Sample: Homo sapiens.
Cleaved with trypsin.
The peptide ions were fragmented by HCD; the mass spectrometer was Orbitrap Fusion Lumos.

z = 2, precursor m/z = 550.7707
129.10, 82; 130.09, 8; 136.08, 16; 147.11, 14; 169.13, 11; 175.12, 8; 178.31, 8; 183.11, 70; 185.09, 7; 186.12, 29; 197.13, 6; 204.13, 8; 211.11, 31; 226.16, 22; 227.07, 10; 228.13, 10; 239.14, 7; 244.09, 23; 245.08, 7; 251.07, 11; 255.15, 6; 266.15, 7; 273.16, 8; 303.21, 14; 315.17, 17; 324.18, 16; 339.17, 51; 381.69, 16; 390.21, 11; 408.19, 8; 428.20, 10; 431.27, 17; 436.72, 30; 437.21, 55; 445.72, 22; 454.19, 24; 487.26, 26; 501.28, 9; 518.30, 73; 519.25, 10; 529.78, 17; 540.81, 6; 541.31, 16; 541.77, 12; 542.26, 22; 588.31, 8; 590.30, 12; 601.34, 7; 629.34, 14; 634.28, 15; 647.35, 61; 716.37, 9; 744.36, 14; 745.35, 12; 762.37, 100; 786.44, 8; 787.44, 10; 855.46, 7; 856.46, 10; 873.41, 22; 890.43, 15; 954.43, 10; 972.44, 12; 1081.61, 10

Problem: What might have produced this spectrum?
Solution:
1. [-17.0265]-QVQDESQRK (99%)

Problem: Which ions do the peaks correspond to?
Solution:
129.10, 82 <y1-18>; 130.09, 8 <y1-17>; 136.08, 16 <?>; 147.11, 14 <y1>; 169.13, 11 <?>; 175.12, 8 <?>; 178.31, 8 <?>; 183.11, 70 <a2>; 185.09, 7 <?>; 186.12, 29 <?>; 197.13, 6 <?>; 204.13, 8 <?>; 211.11, 31 <b2>; 226.16, 22 <?>; 227.07, 10 <DE-18 internal>; 228.13, 10 <VQ internal>; 239.14, 7 <?>; 244.09, 23 <QD internal>; 245.08, 7 <DE internal>; 251.07, 11 <?>; 255.15, 6 <?>; 266.15, 7 <?>; 273.16, 8 <?>; 303.21, 14 <y2>; 315.17, 17 <y5-18^2+>; 324.18, 16 <y5^2+>; 339.17, 51 <b3>; 381.69, 16 <y6^2+>; 390.21, 11 <?>; 408.19, 8 <?>; 428.20, 10 <?>; 431.27, 17 <y3>; 436.72, 30 <y7-18^2+>; 437.21, 55 <y7-17^2+>; 445.72, 22 <y7^2+>; 454.19, 24 <b4>; 487.26, 26 <?>; 501.28, 9 <y4-17>; 518.30, 73 <y4>; 519.25, 10 <?>; 529.78, 17 <?>; 540.81, 6 <?>; 541.31, 16 <?>; 541.77, 12 <parent-18^2+>; 542.26, 22 <parent-17^2+>; 588.31, 8 <?>; 590.30, 12 <?>; 601.34, 7 <?>; 629.34, 14 <y5-18>; 634.28, 15 <?>; 647.35, 61 <y5>; 716.37, 9 <?>; 744.36, 14 <y6-18>; 745.35, 12 <y6-17>; 762.37, 100 <y6>; 786.44, 8 <?>; 787.44, 10 <?>; 855.46, 7 <?>; 856.46, 10 <?>; 873.41, 22 <y7-17>; 890.43, 15 <y7>; 954.43, 10 <b8>; 972.44, 12 <?>; 1081.61, 10 <?>

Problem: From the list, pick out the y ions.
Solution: y1, y2, y3, y4, y5, y6 and y7.

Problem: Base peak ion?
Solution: The peak at m/z 762.37 is assigned to y6, which represents the last 6 residues (DESQRK), charge 1+.

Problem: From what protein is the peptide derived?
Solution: Plectin (PLEC, Q15149), residues 1639 to 1647.